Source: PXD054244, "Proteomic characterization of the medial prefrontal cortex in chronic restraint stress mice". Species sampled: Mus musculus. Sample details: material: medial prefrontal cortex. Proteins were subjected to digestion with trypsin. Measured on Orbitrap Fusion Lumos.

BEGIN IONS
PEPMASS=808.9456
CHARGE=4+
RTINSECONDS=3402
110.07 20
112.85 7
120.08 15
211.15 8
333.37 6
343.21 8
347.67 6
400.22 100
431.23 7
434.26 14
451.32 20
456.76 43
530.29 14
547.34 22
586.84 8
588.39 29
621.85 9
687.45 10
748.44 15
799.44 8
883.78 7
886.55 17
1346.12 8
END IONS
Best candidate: [TMTpro]-EIHDLFLSFDDTPLGAASLAQVHK[TMTpro]
Probability: 90%
Elemental formula: C135[13C]14H232N32[15N]4O43
Matched intensity: 85%
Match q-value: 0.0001
From protein: AarF domain-containing protein kinase 1 (Adck1, Q9D0L4)
Residues the ladder does not order: H3-D4, S8-T12, P13-L19, A20-Q21
Explained peaks:
| m/z | ion |
|---|---|
| 451.32 | y1 |
| 588.39 | y2 |
| 687.45 | y3 |
| 886.55 | y5 |
| 748.44 | y12++ |
| 434.26 | b1 |
| 547.34 | b2 |
| 799.44 | b4 |
| 400.22 | b4++ |
| 456.76 | b5++ |
| 530.29 | b6++ |
| 586.84 | b7++ |
| 211.15 | internal-PL |
| 110.07 | imm(H) |
| 120.08 | imm(F) |